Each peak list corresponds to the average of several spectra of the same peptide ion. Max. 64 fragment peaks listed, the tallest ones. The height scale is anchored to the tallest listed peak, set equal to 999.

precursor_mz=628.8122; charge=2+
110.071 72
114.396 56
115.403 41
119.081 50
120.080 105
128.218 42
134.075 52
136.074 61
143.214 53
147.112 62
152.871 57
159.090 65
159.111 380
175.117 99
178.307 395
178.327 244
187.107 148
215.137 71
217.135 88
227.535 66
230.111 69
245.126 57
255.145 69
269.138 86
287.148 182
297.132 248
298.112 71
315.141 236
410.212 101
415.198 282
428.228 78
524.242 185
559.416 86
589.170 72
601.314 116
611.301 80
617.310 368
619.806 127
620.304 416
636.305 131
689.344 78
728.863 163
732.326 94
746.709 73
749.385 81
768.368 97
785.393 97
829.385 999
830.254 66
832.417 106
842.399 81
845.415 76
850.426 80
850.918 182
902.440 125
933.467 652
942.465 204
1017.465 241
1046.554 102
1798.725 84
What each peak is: 159.090 imm W | 175.117 y1+ | 287.148 a2+ | 297.132 b2-H2O+ | 298.112 b2-NH3+ | 315.141 b2+ | 410.212 b3-H2O+ | 415.198 y7++ | 428.228 b3+ | 617.310 y5+ | 619.806 precursor-H2O++ | 732.326 y6+ | 829.385 y7+ | 942.465 y8+
Best hit: QWIPDWGQAR - firm, 99%
Modified residues: none
Calculated mass: 1255.6098 Da
Matched intensity: 35%
Protein's organism: Escherichia coli

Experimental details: The sample was sourced from Escherichia coli. The data were collected using HCD fragmentation.